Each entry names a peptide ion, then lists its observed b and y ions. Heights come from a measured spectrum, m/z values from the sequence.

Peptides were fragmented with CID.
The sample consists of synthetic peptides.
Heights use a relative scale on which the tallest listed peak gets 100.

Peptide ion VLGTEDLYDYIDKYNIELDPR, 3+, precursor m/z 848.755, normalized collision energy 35
m/z 272.172 intensité 22 y2
m/z 371.229 intensité 1 b4
m/z 500.271 intensité 3 b5
m/z 574.309 intensité 1 y9 2+
m/z 615.298 intensité 2 b6
m/z 629.325 intensité 10 y5
m/z 631.822 intensité 2 y10 2+
m/z 688.364 intensité 2 y11 2+
m/z 728.383 intensité 3 b7
m/z 742.409 intensité 6 y6
m/z 763.375 intensité 2 b13 2+
m/z 769.896 intensité 3 y12 2+
m/z 827.410 intensité 9 y13 2+
m/z 856.452 intensité 2 y7
m/z 891.446 intensité 2 b8
m/z 901.928 intensité 5 b15 2+
m/z 908.941 intensité 5 y14 2+
m/z 958.470 intensité 11 b16 2+
m/z 965.483 intensité 5 y15 2+
m/z 1006.473 intensité 3 b9
m/z 1019.516 intensité 2 y8
m/z 1022.997 intensité 18 y16 2+
m/z 1079.533 intensité 5 b18 2+
m/z 1087.518 intensité 16 y17 2+
m/z 1137.047 intensité 49 b19 2+
m/z 1138.042 intensité 32 y18 2+
m/z 1147.611 intensité 1 y9
m/z 1166.553 intensité 100 y19 2+
m/z 1169.536 intensité 3 b10
m/z 1223.095 intensité 3 y20 2+
m/z 1282.620 intensité 2 b11
m/z 1397.647 intensité 2 b12

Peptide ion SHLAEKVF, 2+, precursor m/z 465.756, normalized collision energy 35
m/z 166.086 intensité 18 y1
m/z 225.098 intensité 100 b2
m/z 265.155 intensité 18 y2
m/z 333.682 intensité 22 b6 2+
m/z 338.182 intensité 63 b3
m/z 353.710 intensité 2 y6 2+
m/z 383.216 intensité 96 b7 2+
m/z 393.250 intensité 10 y3
m/z 409.219 intensité 29 b4
m/z 422.240 intensité 29 y7 2+
m/z 522.292 intensité 8 y4
m/z 538.262 intensité 19 b5
m/z 593.329 intensité 58 y5
m/z 666.357 intensité 36 b6
m/z 706.413 intensité 95 y6
m/z 765.425 intensité 28 b7

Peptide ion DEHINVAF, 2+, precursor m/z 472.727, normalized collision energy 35
m/z 166.086 intensité 37 y1
m/z 237.123 intensité 12 y2
m/z 336.192 intensité 2 y3
m/z 354.669 intensité 2 b6 2+
m/z 382.136 intensité 9 b3
m/z 390.188 intensité 34 b7 2+
m/z 450.235 intensité 5 y4
m/z 609.263 intensité 3 b5
m/z 708.331 intensité 24 b6
m/z 779.368 intensité 100 b7

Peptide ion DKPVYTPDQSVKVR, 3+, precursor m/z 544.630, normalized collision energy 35
m/z 244.129 intensité 2 b2
m/z 358.724 intensité 2 y6 2+
m/z 464.764 intensité 4 y8 2+
m/z 515.288 intensité 3 y9 2+
m/z 588.383 intensité 1 y5
m/z 596.820 intensité 6 y10 2+
m/z 646.354 intensité 2 y11 2+
m/z 694.880 intensité 100 y12 2+
m/z 928.521 intensité 3 y8

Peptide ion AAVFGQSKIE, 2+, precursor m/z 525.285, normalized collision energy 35
m/z 148.060 intensité 3 y1
m/z 242.150 intensité 21 b3
m/z 261.145 intensité 31 y2
m/z 389.218 intensité 23 b4
m/z 395.216 intensité 15 b8 2+
m/z 404.714 intensité 8 y7 2+
m/z 446.240 intensité 8 b5
m/z 451.758 intensité 22 b9 2+
m/z 454.248 intensité 47 y8 2+
m/z 476.271 intensité 16 y4
m/z 489.766 intensité 2 y9 2+
m/z 574.298 intensité 11 b6
m/z 604.330 intensité 12 y5
m/z 661.330 intensité 70 b7
m/z 789.425 intensité 91 b8
m/z 808.420 intensité 66 y7
m/z 902.509 intensité 100 b9
m/z 907.488 intensité 9 y8

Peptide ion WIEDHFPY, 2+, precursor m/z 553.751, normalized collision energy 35
m/z 182.081 intensité 7 y1
m/z 279.134 intensité 53 y2
m/z 300.171 intensité 28 b2
m/z 404.169 intensité 2 y6 2+
m/z 414.687 intensité 3 b6 2+
m/z 426.202 intensité 10 y3
m/z 429.213 intensité 4 b3
m/z 463.214 intensité 29 b7 2+
m/z 544.240 intensité 13 b4
m/z 563.261 intensité 2 y4
m/z 678.288 intensité 11 y5
m/z 681.299 intensité 7 b5
m/z 807.331 intensité 100 y6
m/z 828.367 intensité 45 b6
m/z 920.415 intensité 10 y7
m/z 925.420 intensité 8 b7

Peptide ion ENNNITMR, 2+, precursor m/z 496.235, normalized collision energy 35
m/z 175.119 intensité 8 y1
m/z 244.093 intensité 2 b2
m/z 306.159 intensité 20 y2
m/z 374.692 intensité 3 y6 2+
m/z 407.207 intensité 100 y3
m/z 431.714 intensité 2 y7 2+
m/z 472.179 intensité 2 b4
m/z 520.291 intensité 18 y4
m/z 585.263 intensité 5 b5
m/z 634.334 intensité 7 y5
m/z 748.377 intensité 6 y6

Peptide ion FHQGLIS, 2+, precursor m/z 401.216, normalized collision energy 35
m/z 219.134 intensité 13 y2
m/z 285.135 intensité 7 b2
m/z 292.153 intensité 2 b5 2+
m/z 327.682 intensité 1 y6 2+
m/z 348.695 intensité 55 b6 2+
m/z 389.239 intensité 5 y4
m/z 413.193 intensité 2 b3
m/z 470.215 intensité 2 b4
m/z 517.298 intensité 6 y5
m/z 583.299 intensité 29 b5
m/z 696.383 intensité 100 b6

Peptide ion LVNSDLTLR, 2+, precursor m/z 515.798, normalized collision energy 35
m/z 175.119 intensité 1 y1
m/z 213.160 intensité 27 b2
m/z 288.203 intensité 4 y2
m/z 327.203 intensité 7 b3
m/z 389.251 intensité 8 y3
m/z 409.722 intensité 7 y7 2+
m/z 414.235 intensité 3 b4
m/z 459.256 intensité 3 y8 2+
m/z 502.335 intensité 9 y4
m/z 529.262 intensité 5 b5
m/z 617.362 intensité 8 y5
m/z 642.346 intensité 3 b6
m/z 704.394 intensité 13 y6
m/z 743.393 intensité 2 b7
m/z 818.437 intensité 100 y7
m/z 856.477 intensité 2 b8
m/z 917.505 intensité 2 y8

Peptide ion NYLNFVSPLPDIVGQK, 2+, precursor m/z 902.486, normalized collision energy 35
m/z 332.193 intensité 3 y3
m/z 391.198 intensité 4 b3
m/z 431.261 intensité 2 y4
m/z 505.241 intensité 2 b4
m/z 544.345 intensité 2 y5
m/z 652.309 intensité 11 b5
m/z 751.377 intensité 20 b6
m/z 756.425 intensité 18 y7
m/z 763.932 intensité 4 y14 2+
m/z 838.409 intensité 9 b7
m/z 869.509 intensité 2 y8
m/z 966.562 intensité 53 y9
m/z 1048.546 intensité 7 b9
m/z 1053.594 intensité 100 y10
m/z 1152.662 intensité 30 y11
m/z 1260.626 intensité 1 b11
m/z 1299.731 intensité 12 y12
m/z 1373.710 intensité 3 b12
m/z 1413.774 intensité 11 y13
m/z 1472.778 intensité 8 b13
m/z 1526.858 intensité 1 y14
m/z 1657.858 intensité 3 b15

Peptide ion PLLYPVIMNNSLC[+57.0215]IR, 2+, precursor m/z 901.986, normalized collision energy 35
m/z 324.228 intensité 14 b3
m/z 448.234 intensité 6 y3
m/z 487.292 intensité 21 b4
m/z 561.318 intensité 3 y4
m/z 584.344 intensité 2 b5
m/z 648.350 intensité 4 y5
m/z 658.844 intensité 11 y11 2+
m/z 683.413 intensité 5 b6
m/z 740.376 intensité 17 y12 2+
m/z 762.393 intensité 4 y6
m/z 796.497 intensité 10 b7
m/z 876.436 intensité 11 y7
m/z 927.537 intensité 4 b8
m/z 1007.476 intensité 18 y8
m/z 1041.580 intensité 2 b9
m/z 1120.560 intensité 10 y9
m/z 1155.623 intensité 1 b10
m/z 1219.629 intensité 4 y10
m/z 1242.655 intensité 1 b11
m/z 1316.681 intensité 100 y11
m/z 1355.739 intensité 3 b12
m/z 1479.745 intensité 11 y12
m/z 1592.829 intensité 3 y13
m/z 1628.854 intensité 2 b14